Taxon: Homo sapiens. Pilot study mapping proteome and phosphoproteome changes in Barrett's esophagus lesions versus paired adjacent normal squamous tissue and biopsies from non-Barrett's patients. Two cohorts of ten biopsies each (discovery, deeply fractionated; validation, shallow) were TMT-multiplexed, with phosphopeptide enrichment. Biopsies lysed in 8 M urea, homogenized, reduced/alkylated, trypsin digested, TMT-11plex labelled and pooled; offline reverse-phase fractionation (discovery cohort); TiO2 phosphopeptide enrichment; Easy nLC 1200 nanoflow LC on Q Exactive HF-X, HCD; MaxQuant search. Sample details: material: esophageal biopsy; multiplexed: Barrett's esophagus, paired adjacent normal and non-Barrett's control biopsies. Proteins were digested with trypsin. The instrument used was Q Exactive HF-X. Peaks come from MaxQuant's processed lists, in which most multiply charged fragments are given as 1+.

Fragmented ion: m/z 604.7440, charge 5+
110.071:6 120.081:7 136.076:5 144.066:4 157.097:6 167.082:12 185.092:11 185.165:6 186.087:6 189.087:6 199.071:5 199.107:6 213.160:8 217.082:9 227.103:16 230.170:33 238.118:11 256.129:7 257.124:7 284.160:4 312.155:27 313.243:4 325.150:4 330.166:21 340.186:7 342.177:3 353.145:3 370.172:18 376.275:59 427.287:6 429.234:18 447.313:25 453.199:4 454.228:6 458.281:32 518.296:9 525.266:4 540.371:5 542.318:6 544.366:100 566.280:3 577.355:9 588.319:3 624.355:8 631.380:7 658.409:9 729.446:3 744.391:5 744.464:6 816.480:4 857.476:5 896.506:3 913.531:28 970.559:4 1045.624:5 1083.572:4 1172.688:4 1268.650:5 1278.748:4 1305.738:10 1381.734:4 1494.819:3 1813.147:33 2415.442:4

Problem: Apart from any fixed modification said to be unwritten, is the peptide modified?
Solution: Yes - carbamidomethylation on C7, a TMT 6/10/11-plex tag on K8 and a TMT 6/10/11-plex tag on K24.

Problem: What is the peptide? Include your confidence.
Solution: DTIVLLC[Carbamidomethyl]K[TMT6plex]PEPELNAAIPSANPAK[TMT6plex]
Probability: 99%
Competing matches: n/a

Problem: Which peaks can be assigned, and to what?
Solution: 157.097: PS-CO internal, 167.082: PS-H2O internal, 185.092: PS internal, 185.165: IV-CO internal, 186.087: NA internal, 189.087: a2+, 199.071: b2-H2O+, 199.107: PE-CO internal, 213.160: IV internal, 217.082: b2+, 227.103: PE internal, 230.170: cleaved tag, 238.118: PSA-H2O internal, 256.129: PSA internal, 257.124: NAA internal, 312.155: b3-H2O+, 330.166: b3+, 340.186: PEL internal, 370.172: PSAN internal, 376.275: y1+, 429.234: b4+, 447.313: y2+, 453.199: PEPE internal, 454.228: PELN internal, 518.296: C[Carbamidomethyl]K[TMT6plex] internal, 525.266: PELNA internal, 542.318: b5+, 544.366: y3+, 566.280: PEPEL internal, 631.380: LC[Carbamidomethyl]K[TMT6plex] internal, 658.409: y4+, 729.446: y5+, 744.391: C[Carbamidomethyl]K[TMT6plex]PE internal, 744.464: LLC[Carbamidomethyl]K[TMT6plex] internal, 816.480: y6+, 896.506: y7-NH3+, 913.531: y7+, 1172.688: b8+

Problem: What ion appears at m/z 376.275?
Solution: m/z 376.275 is assigned as y1+, that is, the last residue (K), charge 1+.

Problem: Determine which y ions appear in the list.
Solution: y1, y2, y3, y4, y5, y6 and y7.